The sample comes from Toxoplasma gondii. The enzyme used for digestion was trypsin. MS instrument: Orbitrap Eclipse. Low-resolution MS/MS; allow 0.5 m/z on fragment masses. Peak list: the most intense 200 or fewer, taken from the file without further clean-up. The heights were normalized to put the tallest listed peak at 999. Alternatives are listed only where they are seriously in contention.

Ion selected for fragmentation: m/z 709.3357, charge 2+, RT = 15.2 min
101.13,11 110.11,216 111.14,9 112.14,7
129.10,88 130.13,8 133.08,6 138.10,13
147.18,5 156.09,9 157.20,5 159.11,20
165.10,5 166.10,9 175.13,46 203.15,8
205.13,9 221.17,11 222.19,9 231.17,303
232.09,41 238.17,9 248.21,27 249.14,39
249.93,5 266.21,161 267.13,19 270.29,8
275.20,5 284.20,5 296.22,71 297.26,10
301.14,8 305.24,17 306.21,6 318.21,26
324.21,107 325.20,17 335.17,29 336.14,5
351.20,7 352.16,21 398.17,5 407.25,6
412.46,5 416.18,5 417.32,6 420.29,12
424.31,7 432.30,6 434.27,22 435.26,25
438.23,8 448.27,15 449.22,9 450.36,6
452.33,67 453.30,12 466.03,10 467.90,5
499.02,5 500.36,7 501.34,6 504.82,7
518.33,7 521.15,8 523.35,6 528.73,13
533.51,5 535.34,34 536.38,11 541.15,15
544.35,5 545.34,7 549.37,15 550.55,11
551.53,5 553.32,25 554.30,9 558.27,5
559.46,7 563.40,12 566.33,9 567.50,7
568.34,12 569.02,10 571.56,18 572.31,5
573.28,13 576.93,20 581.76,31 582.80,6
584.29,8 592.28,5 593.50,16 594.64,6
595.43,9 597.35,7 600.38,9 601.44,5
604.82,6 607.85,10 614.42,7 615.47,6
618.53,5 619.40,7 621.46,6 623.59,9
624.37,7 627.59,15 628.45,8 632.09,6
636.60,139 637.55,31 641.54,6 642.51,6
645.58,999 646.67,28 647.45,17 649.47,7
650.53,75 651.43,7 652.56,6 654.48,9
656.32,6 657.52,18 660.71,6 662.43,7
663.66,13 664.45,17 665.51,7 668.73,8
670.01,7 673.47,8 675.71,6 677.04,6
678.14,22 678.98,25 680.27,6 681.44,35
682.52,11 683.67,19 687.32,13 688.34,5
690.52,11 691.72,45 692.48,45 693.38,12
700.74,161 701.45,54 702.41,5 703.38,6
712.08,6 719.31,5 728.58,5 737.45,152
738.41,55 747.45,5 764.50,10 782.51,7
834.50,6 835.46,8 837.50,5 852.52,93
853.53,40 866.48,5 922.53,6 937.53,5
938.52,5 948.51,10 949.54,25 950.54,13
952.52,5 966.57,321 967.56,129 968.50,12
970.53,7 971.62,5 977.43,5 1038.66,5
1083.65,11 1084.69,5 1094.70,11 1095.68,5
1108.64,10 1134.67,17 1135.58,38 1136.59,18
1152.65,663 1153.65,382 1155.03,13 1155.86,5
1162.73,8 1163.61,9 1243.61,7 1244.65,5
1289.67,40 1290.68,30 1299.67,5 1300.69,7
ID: KHWNDTTSIC[Carbamidomethyl]R, 0.99
Modifications: carbamidomethylation on C10
Elemental formula: C59H92N20O19S
Theoretical neutral mass: 1416.6568 Da
Cleavages seen: 8 of 10
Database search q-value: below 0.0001
Fragment matches: 645.58 is y(10)++; 1152.65 is y(9)+; 1153.65 is y(9)+ 13C; 966.57 is y(8)+; 110.11 is imm H; 700.74 is p-H2O++; 266.21 is b(2)+; 737.45 is y(6)+; 636.60 is y(10)-H2O++ or y(5)+; 967.56 is y(8)+ 13C; 852.52 is y(7)+; 452.33 is b(3)+; 738.41 is y(6)+ 13C; 175.13 is y(1)+; 1289.67 is y(10)+; 853.53 is y(7)+ 13C; 249.14 is b(2)-NH3+; 1135.58 is y(9)-NH3+; 681.44 is b(5)+; 535.34 is y(4)+; 1290.68 is y(10)+ 13C; 335.17 is y(2)+; 248.21 is b(2)-H2O+; 318.21 is y(2)-NH3+; 435.26 is b(3)-NH3+; 949.54 is y(8)-NH3+; 434.27 is b(3)-H2O+; 1136.59 is y(9)-NH3+ 13C; 950.54 is y(8)-NH3+ 13C; 453.30 is b(3)+ 13C; 536.38 is y(4)+ 13C; 682.52 is b(5)+ 13C